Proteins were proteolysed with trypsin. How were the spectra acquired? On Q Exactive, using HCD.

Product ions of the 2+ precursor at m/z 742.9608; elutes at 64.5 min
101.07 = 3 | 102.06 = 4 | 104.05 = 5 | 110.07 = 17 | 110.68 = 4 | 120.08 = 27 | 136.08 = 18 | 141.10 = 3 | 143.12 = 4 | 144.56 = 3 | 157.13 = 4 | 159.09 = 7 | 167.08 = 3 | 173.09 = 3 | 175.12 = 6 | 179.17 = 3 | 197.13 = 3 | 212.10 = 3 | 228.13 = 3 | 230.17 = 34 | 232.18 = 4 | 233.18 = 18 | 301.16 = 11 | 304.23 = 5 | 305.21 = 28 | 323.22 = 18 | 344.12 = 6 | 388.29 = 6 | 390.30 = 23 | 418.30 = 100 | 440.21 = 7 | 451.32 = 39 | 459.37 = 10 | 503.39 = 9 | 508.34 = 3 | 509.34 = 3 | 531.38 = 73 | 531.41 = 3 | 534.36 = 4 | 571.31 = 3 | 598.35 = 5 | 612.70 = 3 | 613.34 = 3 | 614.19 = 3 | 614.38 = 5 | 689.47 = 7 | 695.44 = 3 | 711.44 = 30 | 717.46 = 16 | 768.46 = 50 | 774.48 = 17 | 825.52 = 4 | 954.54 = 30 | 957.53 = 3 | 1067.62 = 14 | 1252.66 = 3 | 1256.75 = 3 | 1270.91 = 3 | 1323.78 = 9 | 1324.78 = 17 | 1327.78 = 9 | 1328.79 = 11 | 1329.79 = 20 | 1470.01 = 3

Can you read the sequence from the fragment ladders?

With a charge of 2+, the precursor at m/z 742.9608 amounts to 1483.907 Da as a neutral molecule.

For the y series, read from the C-terminus and start from water plus a proton (19.018):
y1 451.32: +432.30 = K(+304.21)
y2 614.38: +163.06 = Y
y3 711.44: +97.06 = P
y4 768.46: +57.02 = G
y5 954.54: +186.08 = W
y6 1067.62: +113.08 = L/I
From the last y ion to the whole peptide (MH+): 417.29 = L/I with the terminal +304.21

Start at 1.007 (a proton) and follow the b series from the N-terminus:
b1 418.30: +417.29 = L/I with the terminal +304.21
b2 531.38: +113.08 = L/I
b3 717.46: +186.08 = W
b4 774.48: +57.02 = G
MH+ less water exceeds the last b ion by 692.42, corresponding to an unread stretch

[+304.2071]-LIWGPYK[+304.2071], calculated mass 1483.905 Da, is the peptide that was matched. The steps do not tell L from I, so the letters chosen there are not shown by the ladders.

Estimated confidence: 99%
What each peak is: [(418.30, "b1"), (531.38, "b2"), (768.46, "y4"), (451.32, "y1"), (954.54, "y5"), (711.44, "y3"), (305.21, "whole tag"), (390.30, "a1"), (136.08, "imm(Y)"), (774.48, "b4"), (717.46, "b3"), (1067.62, "y6"), (503.39, "a2"), (159.09, "imm(W)"), (689.47, "a3"), (614.38, "y2")]